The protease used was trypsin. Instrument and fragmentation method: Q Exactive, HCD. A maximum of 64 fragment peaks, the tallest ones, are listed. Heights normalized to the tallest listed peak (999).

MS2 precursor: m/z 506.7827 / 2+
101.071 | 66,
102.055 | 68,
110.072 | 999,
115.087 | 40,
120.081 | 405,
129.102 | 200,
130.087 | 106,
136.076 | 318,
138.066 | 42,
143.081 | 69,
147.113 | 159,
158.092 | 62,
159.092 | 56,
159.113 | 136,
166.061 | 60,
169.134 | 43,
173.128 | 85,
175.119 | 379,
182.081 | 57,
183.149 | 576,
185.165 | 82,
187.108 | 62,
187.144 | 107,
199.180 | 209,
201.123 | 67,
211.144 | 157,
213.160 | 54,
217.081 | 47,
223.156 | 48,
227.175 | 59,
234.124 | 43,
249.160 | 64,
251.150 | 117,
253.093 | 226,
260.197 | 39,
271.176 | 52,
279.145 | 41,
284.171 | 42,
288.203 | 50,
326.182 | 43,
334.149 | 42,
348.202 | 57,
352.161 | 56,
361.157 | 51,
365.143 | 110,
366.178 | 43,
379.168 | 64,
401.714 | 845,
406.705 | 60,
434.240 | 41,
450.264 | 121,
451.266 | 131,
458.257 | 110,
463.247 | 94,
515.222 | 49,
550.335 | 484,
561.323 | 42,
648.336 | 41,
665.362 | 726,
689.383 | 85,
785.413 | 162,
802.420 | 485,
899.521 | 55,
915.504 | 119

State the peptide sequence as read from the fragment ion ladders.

The neutral mass calculated from the precursor m/z 506.7827 and charge 2+ is 1011.551 Da.

Take water plus a proton (19.018) as the start and read the y series from the C-terminus:
y1 175.119: +156.101 = R
y2 288.203: +113.084 = L/I
y3 451.266: +163.063 = Y
y4 550.335: +99.069 = V
y5 665.362: +115.027 = D
y6 802.420: +137.058 = H
y7 915.504: +113.084 = L/I
Last y -> MH+ (whole peptide): 97.05 = P

b series (read from the N-terminus; start 1.007, a proton):
b2 211.144: +210.137 = a gap consistent with L/I + P
b3 348.202: +137.058 = H

The spectrum matches PLHDVYIR, whose calculated mass is 1011.550 Da. These steps cannot tell L from I.

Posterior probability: 99%
Annotated peaks:
- 110.072: Imm-H
- 136.076: Imm-Y
- 158.092: y1-NH3
- 175.119: y1
- 183.149: a2
- 211.144: b2
- 223.156: internal LH-CO
- 251.150: internal LH
- 253.093: internal HD
- 271.176: y2-NH3
- 288.203: y2
- 348.202: b3
- 352.161: internal HDV
- 366.178: internal LHD
- 401.714: y6 2+
- 434.240: y3-NH3
- 451.266: y3
- 458.257: y7 2+
- 515.222: internal HDVY
- 550.335: y4
- 648.336: y5-NH3
- 665.362: y5
- 802.420: y6
- 915.504: y7